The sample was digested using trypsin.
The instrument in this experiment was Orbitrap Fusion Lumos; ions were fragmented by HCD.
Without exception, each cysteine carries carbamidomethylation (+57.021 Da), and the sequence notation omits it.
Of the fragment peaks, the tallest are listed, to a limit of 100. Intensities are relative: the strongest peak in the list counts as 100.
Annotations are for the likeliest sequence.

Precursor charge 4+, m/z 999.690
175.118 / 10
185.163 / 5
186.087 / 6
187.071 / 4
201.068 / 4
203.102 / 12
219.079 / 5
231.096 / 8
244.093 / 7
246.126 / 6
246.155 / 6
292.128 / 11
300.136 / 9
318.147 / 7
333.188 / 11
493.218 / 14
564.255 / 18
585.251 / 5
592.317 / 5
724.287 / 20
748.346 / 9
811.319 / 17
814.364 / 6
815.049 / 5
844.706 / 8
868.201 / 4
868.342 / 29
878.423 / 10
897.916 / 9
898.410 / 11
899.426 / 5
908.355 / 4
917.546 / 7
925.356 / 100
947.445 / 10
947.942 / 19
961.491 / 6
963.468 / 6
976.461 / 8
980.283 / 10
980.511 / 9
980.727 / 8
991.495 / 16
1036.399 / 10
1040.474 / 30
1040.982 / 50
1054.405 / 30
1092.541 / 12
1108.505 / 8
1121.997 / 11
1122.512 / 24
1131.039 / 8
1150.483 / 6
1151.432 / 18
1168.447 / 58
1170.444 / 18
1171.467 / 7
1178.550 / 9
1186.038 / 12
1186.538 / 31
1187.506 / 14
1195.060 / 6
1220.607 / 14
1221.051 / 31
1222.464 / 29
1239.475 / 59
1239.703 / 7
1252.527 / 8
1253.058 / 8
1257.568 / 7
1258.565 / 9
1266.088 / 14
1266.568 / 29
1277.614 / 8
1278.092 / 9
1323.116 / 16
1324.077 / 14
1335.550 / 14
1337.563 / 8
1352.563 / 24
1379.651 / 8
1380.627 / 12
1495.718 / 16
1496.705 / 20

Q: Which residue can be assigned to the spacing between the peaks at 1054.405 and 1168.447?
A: For a gap of 114.042, the match is asparagine (N), with residue mass 114.043.

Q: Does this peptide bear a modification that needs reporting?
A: None.

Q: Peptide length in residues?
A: Its length is 35 residues.

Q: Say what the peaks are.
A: 175.118 y(1); 246.155 y(2); 333.188 y(3); 493.218 y(4); 564.255 y(5); 724.287 y(6); 811.319 y(7); 868.342 y(8); 925.356 y(9); 1054.405 y(10); 1168.447 y(11); 1239.475 y(12); 1352.563 y(13); 219.079 b(2); 318.147 b(3); 878.423 b(7); 991.495 b(8); 1092.541 b(9); 1495.718 b(12); 748.346 b(12)++; 897.916 b(15)++; 947.445 b(16)++; 1040.474 b(18)++; 1121.997 b(19)++; 1186.038 b(20)++; 1036.399 y(10)-H2O; 1151.432 y(11)-NH3; 1222.464 y(12)-NH3; 1335.550 y(13)-NH3; 1150.483 y(21)-NH3++; 201.068 b(2)-H2O; 300.136 b(3)-H2O; 186.087 internal-AN; 187.071 internal-GE; 244.093 internal-NE; 292.128 internal-YQ; 585.251 internal-PSDVGE; 898.410 b(15)++ M+1; 947.942 b(16)++ M+1; 1040.982 b(18)++ M+1; 1186.538 b(20)++ M+1

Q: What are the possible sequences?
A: MSVFYLHITKCDPSDVGEYQCIIANEGGSCACSAR
ID confidence: 99%

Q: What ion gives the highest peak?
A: That peak, m/z 925.356, is y(9): the last 9 residues (GGSCACSAR), charge 1+.

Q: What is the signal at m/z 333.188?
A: m/z 333.188 is y(3): the last 3 residues (SAR), charge 1+.